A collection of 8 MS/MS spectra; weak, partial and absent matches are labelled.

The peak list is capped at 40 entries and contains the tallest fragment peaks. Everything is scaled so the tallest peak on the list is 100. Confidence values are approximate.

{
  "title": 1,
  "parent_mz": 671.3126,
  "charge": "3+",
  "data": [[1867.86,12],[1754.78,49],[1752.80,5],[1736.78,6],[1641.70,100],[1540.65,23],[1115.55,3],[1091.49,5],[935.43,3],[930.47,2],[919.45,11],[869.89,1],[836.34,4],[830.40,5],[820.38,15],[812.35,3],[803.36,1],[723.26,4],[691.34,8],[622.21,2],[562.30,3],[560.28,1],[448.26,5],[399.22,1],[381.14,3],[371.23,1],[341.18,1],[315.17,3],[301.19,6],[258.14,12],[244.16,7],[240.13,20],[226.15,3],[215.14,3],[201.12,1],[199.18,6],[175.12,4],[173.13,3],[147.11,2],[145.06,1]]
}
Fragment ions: no ion series assigned
Proposed peptides: no confident match

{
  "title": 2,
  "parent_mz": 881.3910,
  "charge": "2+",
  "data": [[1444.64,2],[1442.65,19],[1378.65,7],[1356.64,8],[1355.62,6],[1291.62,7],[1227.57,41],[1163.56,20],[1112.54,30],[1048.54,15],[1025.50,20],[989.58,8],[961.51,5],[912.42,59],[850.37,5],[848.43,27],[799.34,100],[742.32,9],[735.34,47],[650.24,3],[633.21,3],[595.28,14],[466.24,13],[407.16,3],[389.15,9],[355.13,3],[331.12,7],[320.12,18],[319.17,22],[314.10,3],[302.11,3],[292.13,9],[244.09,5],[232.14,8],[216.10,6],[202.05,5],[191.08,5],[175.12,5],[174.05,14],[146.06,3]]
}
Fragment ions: 799.34: y7, 912.42: y8, 735.34: y7-CH4SO, 1227.57: y11, 1112.54: y10, 848.43: y8-CH4SO, 319.17: y3, 1025.50: y9, 1442.65: y13, 320.12: b2, 1048.54: y10-CH4SO, 595.28: y5, 466.24: y4, 292.13: a2, 389.15: b3-H2O, 742.32: y6, 232.14: y2, 1291.62: y12-CH4SO, 1378.65: y13-CH4SO, 331.12: internal SQD, 216.10: internal SQ, 1355.62: y12, 244.09: internal QD, 961.51: y9-CH4SO, 191.08: a1, 175.12: y1, 302.11: b2-H2O, 407.16: b3, 633.21: b5-NH3, 650.24: b5
Proposed peptides:
1. W[Dioxidation]TSQDSLLGM[Oxidation]EFSGR (0.90)
Modifications: dioxidation on W1 and oxidation on M10
Precursor error: -0.1 ppm
Matched intensity: 88%
Cleavages seen: 13 of 14
Protein: Fatty acid synthase (FASN, P49327)
Position in protein: 1592-1606
Organism: Homo sapiens

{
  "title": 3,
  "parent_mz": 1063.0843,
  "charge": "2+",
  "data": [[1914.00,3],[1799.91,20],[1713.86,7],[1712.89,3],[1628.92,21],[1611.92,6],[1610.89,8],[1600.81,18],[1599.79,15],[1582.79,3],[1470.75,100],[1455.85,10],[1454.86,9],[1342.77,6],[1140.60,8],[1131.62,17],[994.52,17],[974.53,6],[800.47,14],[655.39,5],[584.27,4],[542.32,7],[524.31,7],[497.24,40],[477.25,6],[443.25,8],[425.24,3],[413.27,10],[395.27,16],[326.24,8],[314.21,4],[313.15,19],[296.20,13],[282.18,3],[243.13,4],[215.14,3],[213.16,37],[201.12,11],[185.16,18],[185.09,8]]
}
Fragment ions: 1470.75: y13, 497.24: y4, 213.16: b2, 1628.92: b15, 1799.91: y16, 313.15: y2, 185.16: a2, 994.52: y9, 1131.62: b10, 395.27: b4-H2O, 1599.79: y14, 296.20: internal LSL-H2O, 201.12: internal LS, 413.27: b4, 1455.85: b13 13C, 1454.86: b13, 185.09: internal SP, 443.25: internal LSLE, 326.24: b3, 1610.89: b15-H2O, 477.25: internal PLEH, 655.39: b6, 314.21: internal LSL, 243.13: internal LE, 584.27: y5, 1712.89: y15, 215.14: internal LE-CO
Proposed peptides:
1. LVLSLEPLEHPLISSPSFF (0.99)
Modifications: none
Precursor error: +1.6 ppm
Matched intensity: 82%
Cleavages seen: 10 of 18
Protein: Telomere-associated protein RIF1 (RIF1, Q5UIP0)
Position in protein: 453-471
Organism: Homo sapiens

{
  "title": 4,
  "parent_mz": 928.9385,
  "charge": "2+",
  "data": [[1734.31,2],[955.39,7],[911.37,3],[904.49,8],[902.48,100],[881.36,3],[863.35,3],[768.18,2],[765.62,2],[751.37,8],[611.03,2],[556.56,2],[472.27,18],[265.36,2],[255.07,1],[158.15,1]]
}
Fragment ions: no ion series assigned
Proposed peptides: not identified

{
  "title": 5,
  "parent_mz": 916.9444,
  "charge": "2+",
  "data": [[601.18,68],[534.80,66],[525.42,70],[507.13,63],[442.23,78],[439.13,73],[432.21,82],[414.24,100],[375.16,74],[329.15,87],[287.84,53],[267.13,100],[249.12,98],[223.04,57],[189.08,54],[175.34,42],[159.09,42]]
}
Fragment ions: no ion series assigned
Proposed peptides: no confident match

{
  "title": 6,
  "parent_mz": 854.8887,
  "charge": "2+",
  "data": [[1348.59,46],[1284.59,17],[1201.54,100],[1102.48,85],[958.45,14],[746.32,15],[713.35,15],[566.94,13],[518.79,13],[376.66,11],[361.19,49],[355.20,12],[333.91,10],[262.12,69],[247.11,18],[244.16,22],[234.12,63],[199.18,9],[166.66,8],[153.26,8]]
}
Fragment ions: 1201.54: y10, 1102.48: y9, 262.12: b2, 234.12: a2, 361.19: b3, 1348.59: y11, 244.16: y2, 247.11: internal VM[Oxidation], 1284.59: y11-CH4SO, 746.32: y6, 355.20: y3-H2O
Proposed peptides:
1. NFVM[Oxidation]VNLEDEEEPK (0.90)
Modifications: oxidation on M4
Precursor error: -1.9 ppm
Matched intensity: 83%
Cleavages seen: 6 of 13
Protein: Thioredoxin domain-containing protein 12 (TXNDC12, O95881)
Position in protein: 88-101
Organism: Homo sapiens

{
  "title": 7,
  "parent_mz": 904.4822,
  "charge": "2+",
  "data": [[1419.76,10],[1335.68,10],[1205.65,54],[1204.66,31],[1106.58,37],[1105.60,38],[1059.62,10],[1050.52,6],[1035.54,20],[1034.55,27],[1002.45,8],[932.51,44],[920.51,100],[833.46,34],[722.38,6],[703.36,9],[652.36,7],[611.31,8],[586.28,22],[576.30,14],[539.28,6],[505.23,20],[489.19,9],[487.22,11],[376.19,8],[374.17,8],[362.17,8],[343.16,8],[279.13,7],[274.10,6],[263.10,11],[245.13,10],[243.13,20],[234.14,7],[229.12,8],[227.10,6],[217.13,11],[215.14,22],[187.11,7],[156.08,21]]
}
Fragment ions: 920.51: y8, 1105.60: y10, 1204.66: y11, 1034.55: y9, 215.14: a2, 586.28: b5-H2O, 156.08: y1, 243.13: b2, 505.23: b4, 487.22: b4-H2O, 263.10: internal FD, 703.36: b6, 343.16: internal NDL, 376.19: internal LFD, 611.31: y5, 229.12: internal DL, 362.17: internal FDV, 652.36: y12^2, 539.28: internal PLVND
Proposed peptides:
1. ELFDVVANPLVNDLIH (0.99)
Modifications: none
Precursor error: -1.0 ppm
Matched intensity: 54%
Cleavages seen: 8 of 15
Protein: Kinesin-like protein KIF23 (KIF23, Q02241)
Position in protein: 87-102
Organism: Homo sapiens

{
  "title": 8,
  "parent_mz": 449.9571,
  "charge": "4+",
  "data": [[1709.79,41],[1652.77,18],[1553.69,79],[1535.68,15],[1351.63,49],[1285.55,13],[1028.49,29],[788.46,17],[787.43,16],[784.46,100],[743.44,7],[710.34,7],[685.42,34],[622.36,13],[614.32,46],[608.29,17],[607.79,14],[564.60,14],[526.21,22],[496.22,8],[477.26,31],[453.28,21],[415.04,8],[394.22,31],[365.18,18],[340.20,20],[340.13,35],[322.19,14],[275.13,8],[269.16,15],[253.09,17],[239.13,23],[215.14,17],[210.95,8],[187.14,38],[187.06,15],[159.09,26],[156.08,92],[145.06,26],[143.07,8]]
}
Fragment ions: 156.08: y1, 1553.69: y13, 1351.63: y11, 614.32: y5, 1709.79: y15, 340.13: internal SDH, 477.26: y4, 1028.49: y9, 159.09: imm. W, 145.06: b2, 239.13: y4^2, 526.21: internal SDHW, 340.20: y3, 1652.77: y14, 365.18: y6^2, 253.09: internal DH, 269.16: y2, 1535.68: y13-H2O, 607.79: y10^2, 322.19: y3-H2O
Proposed peptides:
1. SGVSDHWALDDHHALH (0.99)
Modifications: none
Precursor error: -1.9 ppm
Matched intensity: 61%
Cleavages seen: 12 of 15
Protein: Methylcrotonoyl-CoA carboxylase beta chain, mitochondrial (MCCC2, Q9HCC0)
Position in protein: 270-285
Organism: Homo sapiens

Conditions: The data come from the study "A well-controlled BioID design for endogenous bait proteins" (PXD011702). Derived from Homo sapiens. The proteins had been digested by trypsin. The instrument was Q Exactive. Fragment peaks have been charge-reduced to 1+ wherever their charge could be determined.